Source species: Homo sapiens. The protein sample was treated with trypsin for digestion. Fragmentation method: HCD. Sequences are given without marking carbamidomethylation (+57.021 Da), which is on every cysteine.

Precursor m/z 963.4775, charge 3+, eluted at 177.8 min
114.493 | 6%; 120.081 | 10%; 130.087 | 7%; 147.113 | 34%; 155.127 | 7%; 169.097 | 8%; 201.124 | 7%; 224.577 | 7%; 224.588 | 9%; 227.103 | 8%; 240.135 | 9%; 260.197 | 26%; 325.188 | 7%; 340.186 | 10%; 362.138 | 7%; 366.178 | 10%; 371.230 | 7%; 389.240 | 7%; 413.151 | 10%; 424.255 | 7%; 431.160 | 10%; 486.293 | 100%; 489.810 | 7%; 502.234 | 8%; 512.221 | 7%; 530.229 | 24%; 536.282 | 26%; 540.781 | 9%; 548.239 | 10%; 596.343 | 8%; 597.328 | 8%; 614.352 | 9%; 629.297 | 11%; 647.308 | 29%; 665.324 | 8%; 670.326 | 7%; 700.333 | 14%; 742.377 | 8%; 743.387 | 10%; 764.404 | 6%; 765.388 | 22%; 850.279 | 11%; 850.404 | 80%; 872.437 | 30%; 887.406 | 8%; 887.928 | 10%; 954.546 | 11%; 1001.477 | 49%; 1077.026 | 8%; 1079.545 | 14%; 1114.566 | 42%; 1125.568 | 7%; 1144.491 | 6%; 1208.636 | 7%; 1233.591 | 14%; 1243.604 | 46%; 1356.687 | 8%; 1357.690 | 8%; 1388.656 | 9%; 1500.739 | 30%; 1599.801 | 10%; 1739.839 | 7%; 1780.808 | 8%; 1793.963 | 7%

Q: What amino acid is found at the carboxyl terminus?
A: Lysine (K)

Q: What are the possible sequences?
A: EMTSVVAENGTGLVGSLELEEEQPELK, probability 99%

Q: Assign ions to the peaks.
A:
486.293: y4
1001.477: y8
1243.604: y10
1114.566: y9
147.113: y1
1500.739: y13
872.437: y7
647.308: b6
260.197: y2
530.229: b5-18
700.333: b7-18
629.297: b6-18
431.160: b4-18
548.239: b5
1599.801: y14
743.387: y6
340.186: internal PEL
614.352: y5
596.343: y5-18
1077.026: y20-18^2+
597.328: y5-17
227.103: internal PE
1357.690: y11 iso1
1356.687: y11
130.087: y1-17
201.124: internal SL
362.138: b3
389.240: y3
371.230: y3-18

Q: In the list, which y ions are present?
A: y1, y2, y3, y4, y5, y6, y7, y8, y9, y10, y11, y13 and y14.

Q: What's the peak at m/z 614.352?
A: m/z 614.352 corresponds to y5, i.e. the last 5 residues (QPELK), charge 1+.